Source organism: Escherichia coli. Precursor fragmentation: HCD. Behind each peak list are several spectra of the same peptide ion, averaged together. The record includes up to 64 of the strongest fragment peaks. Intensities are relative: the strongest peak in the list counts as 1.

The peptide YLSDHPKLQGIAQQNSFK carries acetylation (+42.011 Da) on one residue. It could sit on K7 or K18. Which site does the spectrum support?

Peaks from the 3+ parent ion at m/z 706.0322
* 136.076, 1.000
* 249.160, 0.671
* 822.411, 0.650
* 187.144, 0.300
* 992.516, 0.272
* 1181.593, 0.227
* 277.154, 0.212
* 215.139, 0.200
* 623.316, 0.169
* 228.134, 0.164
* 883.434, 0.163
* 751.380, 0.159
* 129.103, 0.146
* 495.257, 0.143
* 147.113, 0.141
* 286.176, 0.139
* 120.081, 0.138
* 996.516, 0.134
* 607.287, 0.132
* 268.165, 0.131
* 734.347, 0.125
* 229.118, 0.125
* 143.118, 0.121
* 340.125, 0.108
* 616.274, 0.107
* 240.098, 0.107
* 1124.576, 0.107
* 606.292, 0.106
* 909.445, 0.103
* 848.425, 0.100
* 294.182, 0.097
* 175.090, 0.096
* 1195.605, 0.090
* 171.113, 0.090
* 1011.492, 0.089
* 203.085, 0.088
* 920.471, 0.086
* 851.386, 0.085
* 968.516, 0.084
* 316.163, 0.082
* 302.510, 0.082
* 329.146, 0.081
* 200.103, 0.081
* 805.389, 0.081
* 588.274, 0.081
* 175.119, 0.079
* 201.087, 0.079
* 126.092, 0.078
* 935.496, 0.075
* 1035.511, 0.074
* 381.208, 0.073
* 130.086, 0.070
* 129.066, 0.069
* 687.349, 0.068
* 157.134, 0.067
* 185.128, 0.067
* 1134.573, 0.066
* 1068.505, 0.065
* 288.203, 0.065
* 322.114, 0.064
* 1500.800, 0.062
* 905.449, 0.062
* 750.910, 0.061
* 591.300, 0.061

For y7 at 822.411, y9 at 992.516 and b10 at 1181.593, K7 gives a match and placement on K18 gives none. With the modification at K7, the peptide reads YLSDHPK[+42.0106]LQGIAQQNSFK.

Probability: 99%
Peak identities: immonium F at 120.081, immonium K(ac)-NH3 at 126.092, y1-H2O at 129.103, y1-NH3 at 130.086, immonium Y at 136.076, immonium K(ac) at 143.118, y1 at 147.113, IA-CO internal at 157.134, GI internal at 171.113, IA internal at 185.128, AQ internal at 200.103, a2 at 249.160, PK[+42.0106] internal at 268.165, b2 at 277.154, y2 at 294.182, SDH-H2O internal at 322.114, SDH internal at 340.125, y3 at 381.208, y4 at 495.257, a5 at 588.274, b10^2 at 591.300, y5-NH3 at 606.292, b5 at 616.274, y5 at 623.316, y6-NH3 at 734.347, y13^2 at 750.910, y6 at 751.380, y7-NH3 at 805.389, y7 at 822.411, b7 at 883.434, y16^2 at 920.471, y8 at 935.496, a8 at 968.516, y9 at 992.516, b8 at 996.516, b9 at 1124.576, b10 at 1181.593, y13 at 1500.800